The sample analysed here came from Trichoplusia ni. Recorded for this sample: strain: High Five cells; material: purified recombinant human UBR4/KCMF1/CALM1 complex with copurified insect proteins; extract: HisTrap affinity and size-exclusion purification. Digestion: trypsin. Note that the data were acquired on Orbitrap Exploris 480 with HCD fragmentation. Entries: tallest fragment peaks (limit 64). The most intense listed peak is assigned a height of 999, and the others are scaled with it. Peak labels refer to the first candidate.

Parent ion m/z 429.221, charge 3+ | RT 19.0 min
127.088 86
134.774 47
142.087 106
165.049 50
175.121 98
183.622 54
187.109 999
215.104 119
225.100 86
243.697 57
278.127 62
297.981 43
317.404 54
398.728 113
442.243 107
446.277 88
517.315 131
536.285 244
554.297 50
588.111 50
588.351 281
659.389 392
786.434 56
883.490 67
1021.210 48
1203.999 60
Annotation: y(1) +R = 175.121; y(4) +ATV = 446.277; y(5) +A = 517.315; y(6) +A = 588.351; y(7) +A = 659.389; y(8)++ +H = 398.728; y(9) +S = 883.490; y(9)++ = 442.243; y(11)++ +ST = 536.285; b(2) +DV = 215.104; a(2) = 187.109; internal SH = 225.100
Hits:
  DVSTSHAAAATVR 0.99
Monoisotopic mass: 1284.6422 Da; Explained intensity: 77%; Cleavages seen: 8 of 12; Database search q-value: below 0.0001; Species: Trichoplusia ni; Order not fixed by the main ion series: D1-V2, S3-T4, A10-V12